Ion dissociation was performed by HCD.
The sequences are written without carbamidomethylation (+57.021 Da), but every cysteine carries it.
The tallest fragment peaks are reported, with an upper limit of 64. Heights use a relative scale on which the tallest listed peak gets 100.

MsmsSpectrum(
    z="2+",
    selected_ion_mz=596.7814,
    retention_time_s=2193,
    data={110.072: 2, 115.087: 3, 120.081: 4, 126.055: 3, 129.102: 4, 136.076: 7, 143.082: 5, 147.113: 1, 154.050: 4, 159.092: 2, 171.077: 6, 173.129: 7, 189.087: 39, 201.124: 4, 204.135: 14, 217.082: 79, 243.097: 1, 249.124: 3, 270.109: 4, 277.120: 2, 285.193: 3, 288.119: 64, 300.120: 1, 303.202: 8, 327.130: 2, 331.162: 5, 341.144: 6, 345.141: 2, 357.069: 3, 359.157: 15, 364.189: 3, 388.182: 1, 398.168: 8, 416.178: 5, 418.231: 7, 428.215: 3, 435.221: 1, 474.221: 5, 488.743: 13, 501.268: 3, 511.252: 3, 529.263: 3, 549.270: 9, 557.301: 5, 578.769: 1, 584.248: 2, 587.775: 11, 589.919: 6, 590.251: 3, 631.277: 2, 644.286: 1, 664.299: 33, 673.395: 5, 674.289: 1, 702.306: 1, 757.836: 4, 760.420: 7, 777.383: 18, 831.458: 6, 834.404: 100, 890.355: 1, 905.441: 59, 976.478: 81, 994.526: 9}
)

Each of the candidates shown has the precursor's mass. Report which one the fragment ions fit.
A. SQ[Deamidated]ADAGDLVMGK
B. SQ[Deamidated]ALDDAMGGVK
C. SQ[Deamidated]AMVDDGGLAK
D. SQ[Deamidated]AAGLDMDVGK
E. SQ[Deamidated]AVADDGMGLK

Answer D: SQ[Deamidated]AAGLDMDVGK. For the b and y ions, the match counts are 7 for A, 9 for B, 6 for C, 18 for D and 6 for E.

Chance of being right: 0.99
Fragment matches: 834.404 [y8] | 976.478 [y10] | 217.082 [b2] | 288.119 [b3] | 905.441 [y9] | 189.087 [a2] | 664.299 [y6] | 777.383 [y7] | 359.157 [b4] | 204.135 [y2] | 488.743 [y10 2+] | 587.775 [precursor-H2O 2+] | 549.270 [y5] | 398.168 [b5-H2O] | 303.202 [y3] | 418.231 [y4] | 341.144 [b4-H2O] | 331.162 [a4] | 143.082 [internal AA] | 416.178 [b5] | 129.102 [y1-H2O] | 270.109 [b3-H2O] | 511.252 [b6-H2O] | 115.087 [internal AA-CO] | 501.268 [a6] | 285.193 [y3-H2O] | 529.263 [b6] | 644.286 [b7] | 147.113 [y1] | 890.355 [b9] | 388.182 [a5]